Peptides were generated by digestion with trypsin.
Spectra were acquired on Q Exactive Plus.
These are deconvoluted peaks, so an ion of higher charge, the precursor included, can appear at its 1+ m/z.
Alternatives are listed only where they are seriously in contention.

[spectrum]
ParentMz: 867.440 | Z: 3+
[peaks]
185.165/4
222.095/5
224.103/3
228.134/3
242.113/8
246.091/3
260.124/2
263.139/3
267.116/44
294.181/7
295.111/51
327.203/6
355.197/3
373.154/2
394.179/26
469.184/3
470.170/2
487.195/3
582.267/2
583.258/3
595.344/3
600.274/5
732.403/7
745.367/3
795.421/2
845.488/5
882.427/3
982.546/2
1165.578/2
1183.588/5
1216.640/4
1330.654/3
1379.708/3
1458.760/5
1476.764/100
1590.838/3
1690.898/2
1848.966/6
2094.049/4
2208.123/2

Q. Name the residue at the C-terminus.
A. Lysine, written K.

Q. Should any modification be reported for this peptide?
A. Nope.

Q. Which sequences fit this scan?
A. MYVINMGTTIPYSFHLHSTIFK
Match confidence: high

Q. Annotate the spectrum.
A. int. IN at 228.134, int. GTT-H2O at 242.113, int. NM at 246.091, int. GTT at 260.124, int. YV at 263.139, a2 at 267.116, y2 at 294.181, b2 at 295.111, int. VIN at 327.203, b3 at 394.179, y5 at 595.344, y6 at 732.403, int. PYSFHL at 745.367, y13^2 at 795.421, y7 at 845.488, y8 at 982.546, y10 at 1216.640, y11 at 1379.708, y12-H2O at 1458.760, y12 at 1476.764, y14 at 1690.898, y16 at 1848.966, y18 at 2094.049

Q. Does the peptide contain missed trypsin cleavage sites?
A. No.

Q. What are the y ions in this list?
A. y2, y5, y6, y7, y8, y10, y11, y12, y13, y14, y16 and y18.

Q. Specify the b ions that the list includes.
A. b2 and b3.